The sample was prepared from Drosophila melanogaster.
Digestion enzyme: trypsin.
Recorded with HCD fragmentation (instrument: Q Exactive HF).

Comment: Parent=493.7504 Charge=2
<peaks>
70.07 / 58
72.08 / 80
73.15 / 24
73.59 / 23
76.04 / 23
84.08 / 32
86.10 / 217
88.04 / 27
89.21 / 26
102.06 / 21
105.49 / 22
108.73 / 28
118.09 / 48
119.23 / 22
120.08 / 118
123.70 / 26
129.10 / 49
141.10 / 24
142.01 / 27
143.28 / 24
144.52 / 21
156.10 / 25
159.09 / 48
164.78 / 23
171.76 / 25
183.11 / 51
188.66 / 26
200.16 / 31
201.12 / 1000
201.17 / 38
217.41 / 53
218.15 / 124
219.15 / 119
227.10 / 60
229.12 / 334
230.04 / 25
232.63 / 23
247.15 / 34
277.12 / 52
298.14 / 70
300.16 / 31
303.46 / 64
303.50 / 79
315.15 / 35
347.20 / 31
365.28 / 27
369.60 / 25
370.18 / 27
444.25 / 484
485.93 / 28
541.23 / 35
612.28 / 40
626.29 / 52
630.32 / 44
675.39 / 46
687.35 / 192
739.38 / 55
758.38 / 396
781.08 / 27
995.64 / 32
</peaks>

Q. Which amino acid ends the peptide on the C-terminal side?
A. K, that is, lysine.

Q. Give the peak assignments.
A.
mz,ion
218.15,y2 +AK
444.25,y4 +PE
630.32,y5 +W
687.35,y6 +G
758.38,y7 +A
229.12,b2 +DL
300.16,b3 +A
129.10,y1-H2O
88.04,a1
201.12,a2
227.10,internal PE
298.14,internal PEA
315.15,internal AGW
70.07,immonium P
84.08,immonium K-NH3
86.10,immonium L/I
102.06,immonium E
159.09,immonium W

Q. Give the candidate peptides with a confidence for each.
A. DLAGWPEAK
Estimated probability: 0.99

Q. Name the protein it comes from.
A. Leukotriene A(4) hydrolase (pepCG10602, Q9VJ39), residues 647 to 655 (shared; other genes: 1).

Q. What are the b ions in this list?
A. b2 and b3.